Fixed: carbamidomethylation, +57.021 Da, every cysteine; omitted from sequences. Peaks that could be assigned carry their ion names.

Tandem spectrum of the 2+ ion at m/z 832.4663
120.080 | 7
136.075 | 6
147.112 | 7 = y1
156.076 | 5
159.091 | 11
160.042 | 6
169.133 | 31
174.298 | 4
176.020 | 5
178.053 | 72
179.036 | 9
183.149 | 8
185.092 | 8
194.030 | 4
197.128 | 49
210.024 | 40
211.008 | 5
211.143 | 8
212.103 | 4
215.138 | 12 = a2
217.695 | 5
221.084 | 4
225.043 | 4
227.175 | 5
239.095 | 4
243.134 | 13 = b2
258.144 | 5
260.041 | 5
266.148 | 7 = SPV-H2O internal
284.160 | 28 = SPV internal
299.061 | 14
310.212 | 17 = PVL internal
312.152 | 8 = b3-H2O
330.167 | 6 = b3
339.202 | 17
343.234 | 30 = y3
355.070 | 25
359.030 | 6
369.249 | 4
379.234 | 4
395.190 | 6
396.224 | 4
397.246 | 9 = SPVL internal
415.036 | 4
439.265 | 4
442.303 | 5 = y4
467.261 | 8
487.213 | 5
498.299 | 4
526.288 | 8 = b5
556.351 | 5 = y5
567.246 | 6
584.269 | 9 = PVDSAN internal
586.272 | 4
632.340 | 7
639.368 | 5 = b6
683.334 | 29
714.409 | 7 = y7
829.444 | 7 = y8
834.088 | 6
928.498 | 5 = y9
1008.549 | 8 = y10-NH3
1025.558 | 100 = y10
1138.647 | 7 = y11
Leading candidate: LQ(deam)SPVLPVDSANVPVK 98%
Modified residues: deamidation on Q2 | Formula: C75H126N18O24 | Theoretical neutral mass: 1662.9192 Da | Backbone bonds with an ion: 11 of 15 | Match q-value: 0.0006 | Stretches of unproven order: L1-Q2, P4-V5, S10-A11, P14-V15

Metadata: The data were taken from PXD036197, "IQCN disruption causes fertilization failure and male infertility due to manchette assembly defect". The sample under study is from Mus musculus. Recorded for this sample: strain: C57BL/6J; material: testis; time: 8 weeks of age; extract: calmodulin immunoprecipitation eluate. The digesting enzyme was trypsin. Source instrument: Q Exactive HF. The software merged each recognised isotope cluster into one peak at charge 1.